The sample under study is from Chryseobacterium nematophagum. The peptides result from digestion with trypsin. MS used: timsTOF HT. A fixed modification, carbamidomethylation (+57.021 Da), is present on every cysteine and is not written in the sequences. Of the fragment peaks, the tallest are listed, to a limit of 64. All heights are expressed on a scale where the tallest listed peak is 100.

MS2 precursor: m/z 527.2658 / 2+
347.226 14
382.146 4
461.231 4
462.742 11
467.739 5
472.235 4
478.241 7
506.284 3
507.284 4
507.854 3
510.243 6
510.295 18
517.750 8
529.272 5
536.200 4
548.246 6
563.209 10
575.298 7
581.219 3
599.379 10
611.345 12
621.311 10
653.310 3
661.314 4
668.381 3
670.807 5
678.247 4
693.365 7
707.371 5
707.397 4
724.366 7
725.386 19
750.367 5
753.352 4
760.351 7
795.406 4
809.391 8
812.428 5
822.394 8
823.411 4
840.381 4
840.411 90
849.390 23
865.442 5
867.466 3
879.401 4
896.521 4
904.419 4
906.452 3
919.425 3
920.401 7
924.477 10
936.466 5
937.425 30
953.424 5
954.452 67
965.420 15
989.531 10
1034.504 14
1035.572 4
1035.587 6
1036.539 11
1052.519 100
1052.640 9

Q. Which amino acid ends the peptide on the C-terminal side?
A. Lysine, written K.

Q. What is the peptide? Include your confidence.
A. VNDNTYSLK, probability 99%

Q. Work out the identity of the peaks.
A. 347.23: y3+ | 510.30: y4+ | 611.35: y5+ | 707.37: y6-H2O+ | 725.39: y6+ | 822.39: y7-H2O+ | 840.41: y7+ | 937.43: y8-NH3+ | 954.45: y8+

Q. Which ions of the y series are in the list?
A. y3, y4, y5, y6, y7 and y8.